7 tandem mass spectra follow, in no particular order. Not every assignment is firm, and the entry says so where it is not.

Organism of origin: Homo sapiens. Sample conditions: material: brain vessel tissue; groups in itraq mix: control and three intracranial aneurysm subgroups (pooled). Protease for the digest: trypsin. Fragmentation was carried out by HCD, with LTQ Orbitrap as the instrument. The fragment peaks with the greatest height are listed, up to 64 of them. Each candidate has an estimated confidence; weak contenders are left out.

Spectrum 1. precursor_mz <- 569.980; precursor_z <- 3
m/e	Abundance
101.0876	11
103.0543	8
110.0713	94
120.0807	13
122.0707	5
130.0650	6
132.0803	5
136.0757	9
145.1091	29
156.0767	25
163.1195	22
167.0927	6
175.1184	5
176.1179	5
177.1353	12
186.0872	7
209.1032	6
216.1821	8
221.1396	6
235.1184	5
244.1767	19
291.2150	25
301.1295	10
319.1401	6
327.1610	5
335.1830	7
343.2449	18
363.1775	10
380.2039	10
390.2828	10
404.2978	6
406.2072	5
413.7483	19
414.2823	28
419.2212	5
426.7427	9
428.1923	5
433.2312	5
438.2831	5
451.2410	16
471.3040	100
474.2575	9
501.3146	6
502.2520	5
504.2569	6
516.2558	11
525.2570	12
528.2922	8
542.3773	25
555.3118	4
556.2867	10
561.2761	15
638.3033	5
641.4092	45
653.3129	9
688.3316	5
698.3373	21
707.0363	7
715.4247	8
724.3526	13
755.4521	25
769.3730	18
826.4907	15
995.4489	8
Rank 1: (itraq4)-VVAGVANALAHK(glut)YH
Chance of being right: 0.90
Alternatives: none in contention
Explained intensity: 50%; Backbone bonds with an ion: 9 of 13
Fragment annotation: [(156.0767, "y1"), (319.1401, "y2"), (244.1767, "b1"), (343.2449, "b2"), (414.2823, "b3"), (471.3040, "b4"), (641.4092, "b6"), (755.4521, "b7"), (826.4907, "b8"), (301.1295, "y2-H2O"), (216.1821, "a1"), (186.0872, "int AN"), (209.1032, "int AH"), (110.0713, "immonium H"), (136.0757, "immonium Y"), (145.1091, "tag ion")]

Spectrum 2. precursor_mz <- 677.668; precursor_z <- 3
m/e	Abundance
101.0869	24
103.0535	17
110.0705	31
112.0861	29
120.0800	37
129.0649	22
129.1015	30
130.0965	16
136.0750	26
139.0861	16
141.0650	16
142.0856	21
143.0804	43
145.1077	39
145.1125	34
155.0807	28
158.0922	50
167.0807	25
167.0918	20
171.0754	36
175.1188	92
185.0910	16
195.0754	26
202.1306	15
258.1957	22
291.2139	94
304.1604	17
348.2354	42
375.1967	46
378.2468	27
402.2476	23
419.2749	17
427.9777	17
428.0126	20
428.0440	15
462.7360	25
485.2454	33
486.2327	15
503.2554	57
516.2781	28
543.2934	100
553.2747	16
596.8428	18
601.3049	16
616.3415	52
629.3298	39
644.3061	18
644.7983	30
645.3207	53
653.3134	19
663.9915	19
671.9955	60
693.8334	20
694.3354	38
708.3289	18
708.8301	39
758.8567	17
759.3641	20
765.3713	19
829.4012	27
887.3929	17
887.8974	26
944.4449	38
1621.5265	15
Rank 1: (itraq4)-LEEEE(cam)DRGQQLQAER
Chance of being right: 0.60
Alternatives: (itraq4)-LEEEED(cam)RGQQLQAER (0.15)
Same sequence; the site is what is uncertain.
Fragment annotation, assuming the first: [(175.1188, "y1"), (304.1604, "y2"), (375.1967, "y3"), (503.2554, "y4"), (616.3415, "y5"), (543.2934, "y9(2+)"), (693.8334, "y11(2+)"), (887.3929, "y14(2+)"), (258.1957, "b1"), (516.2781, "b3"), (645.3207, "b4"), (644.3061, "b9(2+)"), (708.3289, "b10(2+)"), (158.0922, "y1-NH3"), (485.2454, "y4-H2O"), (486.2327, "y4-NH3"), (671.9955, "p-NH3(3+)"), (112.0861, "immonium R-NH3"), (145.1077, "tag ion"), (887.8974, "y14(2+)+i")]

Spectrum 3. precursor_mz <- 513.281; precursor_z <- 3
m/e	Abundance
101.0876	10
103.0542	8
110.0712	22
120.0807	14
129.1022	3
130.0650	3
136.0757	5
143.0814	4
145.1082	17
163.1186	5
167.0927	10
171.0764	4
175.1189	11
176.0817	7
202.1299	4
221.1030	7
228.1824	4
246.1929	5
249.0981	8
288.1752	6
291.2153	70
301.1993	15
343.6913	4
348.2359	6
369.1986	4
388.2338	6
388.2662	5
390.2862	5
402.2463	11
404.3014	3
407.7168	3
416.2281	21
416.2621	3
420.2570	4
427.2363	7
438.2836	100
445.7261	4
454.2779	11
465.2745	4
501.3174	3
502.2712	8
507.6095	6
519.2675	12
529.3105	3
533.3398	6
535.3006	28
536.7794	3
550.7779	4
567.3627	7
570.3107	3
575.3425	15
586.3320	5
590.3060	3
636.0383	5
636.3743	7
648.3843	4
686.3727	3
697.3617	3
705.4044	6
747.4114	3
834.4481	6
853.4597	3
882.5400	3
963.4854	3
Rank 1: FK(itraq4)DLGEEHFK(itraq4)
Chance of being right: 0.99
Alternatives: none in contention
Explained intensity: 56%; Backbone bonds with an ion: 7 of 9; Species: Bos taurus
Fragment annotation: [(291.2153, "y1"), (438.2836, "y2"), (575.3425, "y3"), (288.1752, "y3(2+)"), (445.7261, "y6(2+)"), (502.2712, "y7(2+)"), (535.3006, "b3"), (648.3843, "b4"), (705.4044, "b5"), (834.4481, "b6"), (963.4854, "b7"), (550.7779, "b8(2+)"), (686.3727, "y4-H2O"), (343.6913, "y4-H2O(2+)"), (202.1299, "b2-NH3(2+)"), (507.6095, "p-NH3(3+)"), (388.2338, "int K(itraq4)D"), (501.3174, "int K(itraq4)DL"), (110.0712, "immonium H"), (120.0807, "immonium F"), (145.1082, "tag ion")]

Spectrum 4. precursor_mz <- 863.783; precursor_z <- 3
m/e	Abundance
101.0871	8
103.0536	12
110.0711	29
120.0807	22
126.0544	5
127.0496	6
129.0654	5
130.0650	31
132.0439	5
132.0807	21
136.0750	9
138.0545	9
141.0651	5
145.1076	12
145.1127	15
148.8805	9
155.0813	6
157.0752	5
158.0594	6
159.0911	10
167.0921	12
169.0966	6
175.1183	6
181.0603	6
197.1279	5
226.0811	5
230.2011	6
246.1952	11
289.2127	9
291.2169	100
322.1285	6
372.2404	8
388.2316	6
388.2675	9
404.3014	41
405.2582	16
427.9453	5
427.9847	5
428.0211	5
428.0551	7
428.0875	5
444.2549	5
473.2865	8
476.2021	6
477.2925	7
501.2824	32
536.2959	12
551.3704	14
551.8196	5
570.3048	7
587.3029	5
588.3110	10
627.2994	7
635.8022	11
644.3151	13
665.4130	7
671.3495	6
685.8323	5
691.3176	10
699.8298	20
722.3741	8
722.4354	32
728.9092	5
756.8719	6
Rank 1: (itraq4)-INESTQNW(ox)HQLENIGNFIK(itraq4)
Chance of being right: 0.70
Alternatives: none in contention
Fragment annotation: [(291.2169, "y1"), (404.3014, "y2"), (551.3704, "y3"), (665.4130, "y4"), (722.4354, "y5"), (728.9092, "y11(2+)"), (372.2404, "b2"), (501.2824, "b3"), (588.3110, "b4"), (635.8022, "b9(2+)"), (699.8298, "b10(2+)"), (570.3048, "b4-H2O"), (671.3495, "b5-H2O"), (691.3176, "b10-NH3(2+)"), (230.2011, "a1"), (473.2865, "a3"), (110.0711, "immonium H"), (120.0807, "immonium F"), (159.0911, "immonium W")]

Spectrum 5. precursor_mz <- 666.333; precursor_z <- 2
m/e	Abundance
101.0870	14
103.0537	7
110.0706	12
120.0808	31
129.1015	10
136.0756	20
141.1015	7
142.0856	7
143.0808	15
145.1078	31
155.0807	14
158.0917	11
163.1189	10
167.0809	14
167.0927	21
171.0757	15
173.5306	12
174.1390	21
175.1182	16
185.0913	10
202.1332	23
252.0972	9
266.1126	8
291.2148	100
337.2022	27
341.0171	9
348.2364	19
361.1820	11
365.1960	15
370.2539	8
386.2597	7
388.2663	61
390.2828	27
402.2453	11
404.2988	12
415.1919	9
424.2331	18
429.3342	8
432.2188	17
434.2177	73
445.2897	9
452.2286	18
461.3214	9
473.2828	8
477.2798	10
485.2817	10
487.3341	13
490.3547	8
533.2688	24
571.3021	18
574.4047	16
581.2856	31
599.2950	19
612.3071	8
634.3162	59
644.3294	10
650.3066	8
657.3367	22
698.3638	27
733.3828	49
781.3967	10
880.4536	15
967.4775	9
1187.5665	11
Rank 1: (itraq4)-GYSFVTTAE(cam)R
Chance of being right: 0.90
Alternatives: none in contention
Explained intensity: 52%; Backbone bonds with an ion: 9 of 9
Fragment annotation: [(175.1182, "y1"), (361.1820, "y2"), (432.2188, "y3"), (533.2688, "y4"), (634.3162, "y5"), (733.3828, "y6"), (880.4536, "y7"), (967.4775, "y8"), (202.1332, "b1"), (365.1960, "b2"), (452.2286, "b3"), (599.2950, "b4"), (698.3638, "b5"), (158.0917, "y1-NH3"), (415.1919, "y3-NH3"), (434.2177, "b3-H2O"), (581.2856, "b4-H2O"), (781.3967, "b6-H2O"), (174.1390, "a1"), (337.2022, "a2"), (424.2331, "a3"), (571.3021, "a4"), (657.3367, "p-H2O(2+)"), (120.0808, "immonium F"), (136.0756, "immonium Y"), (145.1078, "tag ion")]

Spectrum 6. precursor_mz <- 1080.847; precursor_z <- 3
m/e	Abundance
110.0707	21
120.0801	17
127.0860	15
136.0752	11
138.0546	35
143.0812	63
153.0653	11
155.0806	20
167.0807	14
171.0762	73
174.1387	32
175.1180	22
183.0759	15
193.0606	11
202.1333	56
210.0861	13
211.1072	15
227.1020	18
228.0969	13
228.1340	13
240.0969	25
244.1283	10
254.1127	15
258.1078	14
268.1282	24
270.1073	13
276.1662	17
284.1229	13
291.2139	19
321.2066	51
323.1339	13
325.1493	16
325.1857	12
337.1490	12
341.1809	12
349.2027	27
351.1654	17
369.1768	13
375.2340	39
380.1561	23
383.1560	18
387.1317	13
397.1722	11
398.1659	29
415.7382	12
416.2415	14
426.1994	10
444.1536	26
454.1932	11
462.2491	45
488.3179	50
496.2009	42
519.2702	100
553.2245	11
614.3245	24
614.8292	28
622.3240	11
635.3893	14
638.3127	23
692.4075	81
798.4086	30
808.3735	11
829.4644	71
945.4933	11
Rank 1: (itraq4)-GFP(ox)GPP(ox)GP(ox)DGLP(ox)GSM(ox)GPP(ox)GTPSVDHGFLVTR
Chance of being right: 0.10
Alternatives: (itraq4)-GFP(ox)GP(ox)P(ox)GPDGLP(ox)GSM(ox)GPP(ox)GTPSVDHGFLVTR (0.10); (itraq4)-GFP(ox)GP(ox)P(ox)GP(ox)DGLP(ox)GSMGPP(ox)GTPSVDHGFLVTR (0.05)
Same sequence; the site is what is uncertain.
Fragment annotation, assuming the first: [(175.1180, "y1"), (276.1662, "y2"), (375.2340, "y3"), (488.3179, "y4"), (635.3893, "y5"), (692.4075, "y6"), (829.4644, "y7"), (614.3245, "y11(2+)"), (798.4086, "y15(2+)"), (202.1333, "b1"), (349.2027, "b2"), (462.2491, "b3"), (519.2702, "b4"), (174.1387, "a1"), (321.2066, "a2"), (127.0860, "int GP-CO"), (143.0812, "int P(ox)G-CO"), (155.0806, "int GP"), (171.0762, "int P(ox)G"), (211.1072, "int PP(ox)"), (240.0969, "int P(ox)GS-H2O"), (258.1078, "int P(ox)GS"), (268.1282, "int P(ox)GP"), (284.1229, "int P(ox)GP(ox)"), (325.1493, "int GPP(ox)G"), (341.1809, "int GLP(ox)G"), (369.1768, "int PP(ox)GT"), (496.2009, "int PP(ox)GP(ox)D"), (553.2245, "int PP(ox)GP(ox)DG"), (110.0707, "immonium H"), (120.0801, "immonium F"), (614.8292, "y11(2+)+i")]

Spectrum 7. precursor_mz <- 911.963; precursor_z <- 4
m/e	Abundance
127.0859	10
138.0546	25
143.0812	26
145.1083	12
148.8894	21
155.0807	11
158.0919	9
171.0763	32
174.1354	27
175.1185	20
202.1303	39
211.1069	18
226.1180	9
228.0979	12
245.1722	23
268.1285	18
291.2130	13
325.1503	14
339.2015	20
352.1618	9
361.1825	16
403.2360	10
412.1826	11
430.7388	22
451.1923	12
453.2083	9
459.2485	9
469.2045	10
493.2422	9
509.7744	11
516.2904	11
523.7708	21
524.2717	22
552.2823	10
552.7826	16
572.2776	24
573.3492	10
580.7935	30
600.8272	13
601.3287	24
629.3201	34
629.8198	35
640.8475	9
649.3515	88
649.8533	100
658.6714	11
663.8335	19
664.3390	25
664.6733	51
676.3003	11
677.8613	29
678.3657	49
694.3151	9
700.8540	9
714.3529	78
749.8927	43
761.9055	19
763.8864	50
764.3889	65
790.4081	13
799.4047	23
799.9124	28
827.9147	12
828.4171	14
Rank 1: (itraq4)-GAP(ox)GEK(itraq4)GEGGP(ox)P(ox)GVAGPP(ox)GGSGPAGPP(ox)GP(ox)QGVK(itraq4)GER
Chance of being right: 0.30
Alternatives: (itraq4)-GAP(ox)GEK(itraq4)GEGGP(ox)P(ox)GVAGPP(ox)GGSGPAGP(ox)P(ox)GPQGVK(itraq4)GER (0.05)
Same sequence; the site is what is uncertain.
Fragment annotation, assuming the first: [(175.1185, "y1"), (361.1825, "y3"), (600.8272, "y10(2+)"), (649.3515, "y11(2+)"), (677.8613, "y12(2+)"), (761.9055, "y14(2+)"), (664.3390, "y20(3+)"), (202.1303, "b1"), (572.2776, "b5"), (629.3201, "b11(2+)"), (714.3529, "b13(2+)"), (763.8864, "b14(2+)"), (799.4047, "b15(2+)"), (827.9147, "b16(2+)"), (158.0919, "y1-NH3"), (174.1354, "a1"), (245.1722, "a2"), (226.1180, "int AGP"), (228.0979, "int GGP(ox)"), (268.1285, "int GPP(ox)"), (325.1503, "int GPP(ox)G"), (412.1826, "int P(ox)GP(ox)Q"), (469.2045, "int P(ox)GP(ox)QG"), (493.2422, "int PAGPP(ox)G"), (516.2904, "int GEK(itraq4)G"), (145.1083, "tag ion"), (629.8198, "b11(2+)+i"), (649.8533, "y11(2+)+i"), (664.6733, "y20(3+)+i"), (764.3889, "b14(2+)+i"), (799.9124, "b15(2+)+i"), (828.4171, "b16(2+)+i")]